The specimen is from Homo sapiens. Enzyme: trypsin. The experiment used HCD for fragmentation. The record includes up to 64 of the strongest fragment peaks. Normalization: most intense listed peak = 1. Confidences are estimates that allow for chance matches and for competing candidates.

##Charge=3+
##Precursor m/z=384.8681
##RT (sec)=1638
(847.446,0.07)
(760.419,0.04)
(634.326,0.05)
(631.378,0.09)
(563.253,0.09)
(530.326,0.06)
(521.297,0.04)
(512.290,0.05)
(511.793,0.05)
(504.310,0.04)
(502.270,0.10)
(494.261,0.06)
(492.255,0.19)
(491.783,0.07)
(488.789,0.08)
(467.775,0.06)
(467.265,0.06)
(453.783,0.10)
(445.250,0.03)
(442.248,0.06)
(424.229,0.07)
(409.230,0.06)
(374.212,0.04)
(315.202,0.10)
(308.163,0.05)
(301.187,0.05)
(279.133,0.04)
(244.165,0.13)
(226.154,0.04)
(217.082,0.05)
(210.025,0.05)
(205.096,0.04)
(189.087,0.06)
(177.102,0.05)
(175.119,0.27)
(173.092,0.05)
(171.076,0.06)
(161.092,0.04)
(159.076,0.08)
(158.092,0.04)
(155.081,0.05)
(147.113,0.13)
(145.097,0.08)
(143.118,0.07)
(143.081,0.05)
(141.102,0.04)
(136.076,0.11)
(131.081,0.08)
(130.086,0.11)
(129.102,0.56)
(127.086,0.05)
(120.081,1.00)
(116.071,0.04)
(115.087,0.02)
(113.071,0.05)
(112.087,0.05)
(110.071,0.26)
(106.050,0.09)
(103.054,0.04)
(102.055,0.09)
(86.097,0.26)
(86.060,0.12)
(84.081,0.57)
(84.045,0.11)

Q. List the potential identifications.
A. FGTSETSKAPK
How sure: near certain, 99%
Lower-ranked matches: none

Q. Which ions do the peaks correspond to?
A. 147.11: y1, 244.17: y2, 315.20: y3, 530.33: y5, 631.38: y6, 760.42: y7, 847.45: y8, 424.23: y8++, 205.10: b2, 129.10: y1-H2O, 130.09: y1-NH3, 226.15: y2-H2O, 494.26: y10-H2O++, 177.10: a2, 84.05: E-H2O immonium, 84.08: K-NH3 immonium, 102.06: E immonium, 120.08: F immonium

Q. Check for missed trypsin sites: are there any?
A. 1 altogether: after K8.